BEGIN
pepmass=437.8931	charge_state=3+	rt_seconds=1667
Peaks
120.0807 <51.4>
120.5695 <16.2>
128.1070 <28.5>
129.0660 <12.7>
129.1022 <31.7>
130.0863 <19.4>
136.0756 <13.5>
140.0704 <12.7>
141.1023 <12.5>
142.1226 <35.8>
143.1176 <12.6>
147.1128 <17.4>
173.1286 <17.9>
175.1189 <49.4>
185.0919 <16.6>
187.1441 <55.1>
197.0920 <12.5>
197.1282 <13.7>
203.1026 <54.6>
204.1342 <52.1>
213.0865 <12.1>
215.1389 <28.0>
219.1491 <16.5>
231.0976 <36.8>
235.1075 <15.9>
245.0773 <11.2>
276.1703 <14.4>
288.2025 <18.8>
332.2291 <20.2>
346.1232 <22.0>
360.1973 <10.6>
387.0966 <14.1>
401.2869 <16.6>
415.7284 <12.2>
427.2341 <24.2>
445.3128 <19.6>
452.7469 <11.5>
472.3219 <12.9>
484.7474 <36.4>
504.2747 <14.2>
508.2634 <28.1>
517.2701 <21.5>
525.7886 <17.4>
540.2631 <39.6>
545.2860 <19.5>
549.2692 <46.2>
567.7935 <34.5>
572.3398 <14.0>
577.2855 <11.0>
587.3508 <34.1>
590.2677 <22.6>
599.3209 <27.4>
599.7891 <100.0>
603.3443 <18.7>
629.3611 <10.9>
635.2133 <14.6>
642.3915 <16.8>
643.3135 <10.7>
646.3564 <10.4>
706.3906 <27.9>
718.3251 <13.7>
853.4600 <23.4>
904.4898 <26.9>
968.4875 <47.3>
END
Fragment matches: 147.1128: y1+ +K; 332.2291: y2+ +K(+57.02); 445.3128: y3+ +L; 706.3906: y5+ +NM(+15.99); 853.4600: y6+ +F; 427.2341: y6++; 968.4875: y7+ +D; 484.7474: y7++; 549.2692: y8++ +E; 599.7891: y9++ +T; 215.1389: b2+ +IT; 129.1022: y1-H2O+; 130.0863: y1-NH3+; 642.3915: y5-CH4SO+; 904.4898: y7-CH4SO+; 452.7469: y7-CH4SO++; 517.2701: y8-CH4SO++; 540.2631: y8-H2O++; 567.7935: y9-CH4SO++; 197.1282: b2-H2O+; 187.1441: a2+; 346.1232: TED internal; 120.0807: immonium F
Best hit: ITEDFNM(+15.99)LK(+57.02)K
Assignment confidence: fair

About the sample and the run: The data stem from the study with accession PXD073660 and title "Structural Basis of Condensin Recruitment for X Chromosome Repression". The biological source of the sample is Caenorhabditis elegans. Sample conditions: treatment: BS3 cross-linking; dose: 0.5 mM BS3; extract: in-gel trypsin digest of cross-linked bands. Digestion was done with trypsin. The instrument used was Orbitrap Ascend.